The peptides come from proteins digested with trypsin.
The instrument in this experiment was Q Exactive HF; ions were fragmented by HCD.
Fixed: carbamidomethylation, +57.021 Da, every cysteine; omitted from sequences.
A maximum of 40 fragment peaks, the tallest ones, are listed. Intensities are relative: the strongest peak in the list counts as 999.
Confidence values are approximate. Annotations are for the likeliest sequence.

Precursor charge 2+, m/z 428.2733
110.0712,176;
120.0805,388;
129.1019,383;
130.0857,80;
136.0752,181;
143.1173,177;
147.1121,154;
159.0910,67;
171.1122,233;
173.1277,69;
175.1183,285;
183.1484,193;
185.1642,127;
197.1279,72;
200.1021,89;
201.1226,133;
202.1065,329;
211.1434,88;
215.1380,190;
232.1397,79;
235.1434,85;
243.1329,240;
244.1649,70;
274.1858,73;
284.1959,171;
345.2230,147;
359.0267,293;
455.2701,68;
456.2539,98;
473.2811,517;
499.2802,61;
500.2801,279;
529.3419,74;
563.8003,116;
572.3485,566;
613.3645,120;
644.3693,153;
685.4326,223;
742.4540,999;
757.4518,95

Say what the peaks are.
| m/z | ion |
|---|---|
| 175.1183 | y1 +R |
| 232.1397 | y2 +G |
| 345.2230 | y3 +I |
| 473.2811 | y4 +Q |
| 572.3485 | y5 +V |
| 685.4326 | y6 +L |
| 742.4540 | y7 +G |
| 171.1122 | b2 +IG |
| 284.1959 | b3 +L |
| 455.2701 | y4-H2O |
| 456.2539 | y4-NH3 |
| 143.1173 | a2 |

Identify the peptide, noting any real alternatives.
IGLVQIGR - confident